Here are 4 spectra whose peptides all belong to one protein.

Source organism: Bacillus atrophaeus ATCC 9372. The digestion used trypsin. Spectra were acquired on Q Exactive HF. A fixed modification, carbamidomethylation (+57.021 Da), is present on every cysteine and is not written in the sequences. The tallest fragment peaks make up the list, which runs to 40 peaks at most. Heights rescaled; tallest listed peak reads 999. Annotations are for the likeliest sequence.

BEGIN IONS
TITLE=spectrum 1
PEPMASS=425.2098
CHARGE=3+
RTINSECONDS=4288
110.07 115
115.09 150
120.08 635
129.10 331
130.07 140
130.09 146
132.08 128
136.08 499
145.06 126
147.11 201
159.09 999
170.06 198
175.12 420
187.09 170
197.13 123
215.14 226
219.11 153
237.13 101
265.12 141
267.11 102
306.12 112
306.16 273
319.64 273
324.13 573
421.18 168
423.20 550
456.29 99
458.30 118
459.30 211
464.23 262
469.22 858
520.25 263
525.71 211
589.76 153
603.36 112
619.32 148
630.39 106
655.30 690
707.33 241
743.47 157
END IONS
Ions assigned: imm(W) 159.09, y3 469.22, y4 655.30, b3 324.13, b4 423.20, imm(Y) 136.08, y1 175.12, y2 306.16, y4-NH3 2+ 319.64, b5 520.25, b6 619.32, internal-VP 197.13, imm(H) 110.07, b3-H2O 306.12, internal-HV 237.13
Top candidate: ADHVPVWYMR (prob. 99%)

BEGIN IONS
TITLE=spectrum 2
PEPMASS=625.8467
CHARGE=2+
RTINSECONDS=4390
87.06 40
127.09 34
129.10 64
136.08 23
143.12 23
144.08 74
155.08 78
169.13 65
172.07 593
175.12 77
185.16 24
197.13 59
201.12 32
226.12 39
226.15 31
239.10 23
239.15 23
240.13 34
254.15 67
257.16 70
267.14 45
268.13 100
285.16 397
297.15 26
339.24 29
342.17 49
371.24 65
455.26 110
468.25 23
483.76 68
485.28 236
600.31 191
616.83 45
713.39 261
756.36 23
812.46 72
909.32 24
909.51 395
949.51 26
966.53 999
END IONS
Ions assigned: y9 966.53, b2 172.07, b3 285.16, y8 909.51, y6 713.39, y4 485.28, y5 600.31, y8 2+ 455.26, b3-NH3 268.13, internal-GP 155.08, y1 175.12, a2 144.08, y7 812.46, a3 257.16, internal-GPV 254.15, internal-PV-CO 169.13, y3 371.24, internal-PV 197.13, b4 342.17, parent-H2O 2+ 616.83, b3-H2O 267.14, a1 87.06, internal-GP-CO 127.09, y9-NH3 949.51, y4-NH3 468.25
Top candidate: NGIGPVIDNPVR (prob. 99%)

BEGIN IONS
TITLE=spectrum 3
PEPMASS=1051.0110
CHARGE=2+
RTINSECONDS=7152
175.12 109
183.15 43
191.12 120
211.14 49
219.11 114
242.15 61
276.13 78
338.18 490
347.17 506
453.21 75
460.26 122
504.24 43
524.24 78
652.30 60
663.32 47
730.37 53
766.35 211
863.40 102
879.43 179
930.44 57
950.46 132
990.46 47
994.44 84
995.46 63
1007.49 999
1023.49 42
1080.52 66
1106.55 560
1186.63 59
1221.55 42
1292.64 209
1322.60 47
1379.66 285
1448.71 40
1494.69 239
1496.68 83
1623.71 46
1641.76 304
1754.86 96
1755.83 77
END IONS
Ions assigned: y9 1007.49, y10 1106.55, b3 347.17, y2 338.18, y14 1641.76, y12 1379.66, y13 1494.69, y6 766.35, y11 1292.64, y7 879.43, y8 950.46, b4 460.26, a2 191.12, b2 219.11, y1 175.12, internal-FQ 276.13, y4 524.24, y3 453.21, b8 995.46, internal-QI 242.15, y5 652.30, y9-NH3 990.46, y9 2+ 504.24
Top candidate: AFQIFDSWVGALNQADYR (prob. 99%)

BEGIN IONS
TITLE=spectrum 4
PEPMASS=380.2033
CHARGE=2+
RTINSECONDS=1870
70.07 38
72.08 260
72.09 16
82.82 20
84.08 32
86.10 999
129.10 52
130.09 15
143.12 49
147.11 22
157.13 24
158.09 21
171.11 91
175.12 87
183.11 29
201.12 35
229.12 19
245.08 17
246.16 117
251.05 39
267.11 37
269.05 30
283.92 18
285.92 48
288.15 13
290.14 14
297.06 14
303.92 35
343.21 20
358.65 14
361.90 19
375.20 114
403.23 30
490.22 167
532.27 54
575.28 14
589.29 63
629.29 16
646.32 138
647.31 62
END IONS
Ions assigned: imm(L/I) 86.10, imm(V) 72.08, y4 490.22, y6 646.32, y2 246.16, y3 375.20, b2 171.11, y1 175.12, y5 589.29, a2 143.12, y1-NH3 158.09, internal-DE 245.08, y6-NH3 629.29
Top candidate: LGVDEAR (prob. 99%)

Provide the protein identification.
Uroporphyrinogen decarboxylase (hemE, A0ABM5LUQ1).

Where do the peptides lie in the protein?
ADHVPVWYMR (18-27), NGIGPVIDNPVR (92-103), AFQIFDSWVGALNQADYR (201-218), LGVDEAR (267-273).

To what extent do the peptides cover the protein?
Of the 351 residues in the protein, the peptides cover 47, or 13%.